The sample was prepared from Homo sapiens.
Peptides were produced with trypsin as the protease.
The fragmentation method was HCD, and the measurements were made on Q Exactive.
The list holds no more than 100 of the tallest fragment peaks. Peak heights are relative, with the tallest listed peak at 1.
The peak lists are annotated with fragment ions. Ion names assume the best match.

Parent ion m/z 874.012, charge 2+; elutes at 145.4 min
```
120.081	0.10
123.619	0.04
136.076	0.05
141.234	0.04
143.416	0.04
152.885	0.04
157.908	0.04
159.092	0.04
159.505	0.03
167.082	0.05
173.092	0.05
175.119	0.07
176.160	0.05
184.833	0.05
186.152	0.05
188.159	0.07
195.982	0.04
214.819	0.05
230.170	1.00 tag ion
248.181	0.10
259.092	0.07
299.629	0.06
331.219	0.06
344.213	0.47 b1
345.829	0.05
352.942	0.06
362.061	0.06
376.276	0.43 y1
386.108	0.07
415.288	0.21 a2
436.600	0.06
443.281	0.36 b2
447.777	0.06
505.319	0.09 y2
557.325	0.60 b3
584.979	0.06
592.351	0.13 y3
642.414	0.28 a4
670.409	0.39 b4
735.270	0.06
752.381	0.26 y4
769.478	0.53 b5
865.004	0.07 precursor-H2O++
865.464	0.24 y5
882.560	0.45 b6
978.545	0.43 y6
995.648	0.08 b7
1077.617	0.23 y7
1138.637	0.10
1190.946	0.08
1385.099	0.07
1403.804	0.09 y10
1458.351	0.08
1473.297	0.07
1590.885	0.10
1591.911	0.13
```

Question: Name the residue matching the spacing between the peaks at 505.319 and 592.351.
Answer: The gap equals 87.032 and corresponds to serine (S), which has a residue mass of 87.032.

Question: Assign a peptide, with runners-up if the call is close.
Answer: [TMT6plex]-NVNLVLLC[Carbamidomethyl]SEK[TMT6plex] - near certain